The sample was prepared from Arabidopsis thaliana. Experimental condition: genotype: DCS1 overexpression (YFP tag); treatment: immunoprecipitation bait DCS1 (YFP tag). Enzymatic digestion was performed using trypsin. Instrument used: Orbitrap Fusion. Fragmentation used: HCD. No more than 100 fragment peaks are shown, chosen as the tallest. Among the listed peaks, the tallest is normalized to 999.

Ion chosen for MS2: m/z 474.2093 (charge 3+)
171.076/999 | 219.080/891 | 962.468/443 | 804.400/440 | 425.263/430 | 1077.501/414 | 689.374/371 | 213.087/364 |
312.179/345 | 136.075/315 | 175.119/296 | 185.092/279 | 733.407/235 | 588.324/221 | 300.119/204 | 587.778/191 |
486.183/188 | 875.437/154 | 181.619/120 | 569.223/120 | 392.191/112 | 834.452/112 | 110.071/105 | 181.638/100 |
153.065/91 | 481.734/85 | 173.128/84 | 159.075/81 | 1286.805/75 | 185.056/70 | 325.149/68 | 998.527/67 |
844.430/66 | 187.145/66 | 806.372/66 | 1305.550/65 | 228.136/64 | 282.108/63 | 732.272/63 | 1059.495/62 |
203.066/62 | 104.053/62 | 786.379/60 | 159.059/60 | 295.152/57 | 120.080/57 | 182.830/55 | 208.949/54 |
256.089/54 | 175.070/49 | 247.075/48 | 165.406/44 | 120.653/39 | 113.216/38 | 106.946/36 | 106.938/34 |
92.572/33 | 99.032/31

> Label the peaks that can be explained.
104.053  imm(M)
110.071  imm(H)
136.075  imm(Y)
159.075  internal SA
175.070  internal DS-CO
175.119  y1
185.056  internal DS-H2O
185.092  internal PD-CO
203.066  internal DS
213.087  internal PD
219.080  a2
247.075  b2
282.108  internal PDS-H2O
295.152  y2-NH3
300.119  internal PDS
312.179  y2
392.191  y10^3
425.263  y3
481.734  y8^2
486.183  internal PDSAD
587.778  y10^2
588.324  y4
689.374  y5
804.400  y6
875.437  y7
962.468  y8
1059.495  y9-H2O
1077.501  y9

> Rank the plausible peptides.
  DMPDSADTYLHR (99%)